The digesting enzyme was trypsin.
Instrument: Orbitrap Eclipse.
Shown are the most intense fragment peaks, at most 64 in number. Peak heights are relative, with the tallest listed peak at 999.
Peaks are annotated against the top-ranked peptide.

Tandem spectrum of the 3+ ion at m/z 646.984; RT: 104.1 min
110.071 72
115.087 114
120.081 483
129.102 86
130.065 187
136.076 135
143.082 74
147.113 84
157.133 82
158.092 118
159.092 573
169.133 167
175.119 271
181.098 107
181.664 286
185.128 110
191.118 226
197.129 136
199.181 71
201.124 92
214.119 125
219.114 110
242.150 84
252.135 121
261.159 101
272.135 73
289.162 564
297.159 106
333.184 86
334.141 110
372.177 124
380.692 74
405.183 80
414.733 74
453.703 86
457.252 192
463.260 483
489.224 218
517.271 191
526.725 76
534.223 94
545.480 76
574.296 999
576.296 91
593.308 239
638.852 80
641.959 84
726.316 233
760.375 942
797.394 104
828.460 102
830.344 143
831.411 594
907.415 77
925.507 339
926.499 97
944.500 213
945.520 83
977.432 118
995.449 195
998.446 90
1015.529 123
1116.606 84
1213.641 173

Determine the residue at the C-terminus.
R (arginine).

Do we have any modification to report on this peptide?
No, nothing to report.

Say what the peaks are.
175.119 is y1, 289.162 is y2, 517.271 is y4, 574.296 is y5, 760.375 is y6, 380.692 is y6^2, 831.411 is y7, 944.500 is y8, 1015.529 is y9, 1213.641 is y11, 219.114 is b2, 334.141 is b3, 726.316 is b7, 995.449 is b10, 158.092 is y1-NH3, 272.135 is y2-NH3, 372.177 is y6-NH3^2, 926.499 is y8-H2O, 977.432 is b10-H2O, 191.118 is a2, 157.133 is internal AL-CO, 185.128 is internal AL, 120.081 is F immonium, 159.092 is W immonium

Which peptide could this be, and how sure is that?
#1 FADSSFAPTALAWGLDNR, secure, 99%

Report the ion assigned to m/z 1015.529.
At m/z 1015.529: y9, corresponding to the last 9 residues (ALAWGLDNR), charge 1+.

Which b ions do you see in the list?
b2, b3, b7 and b10.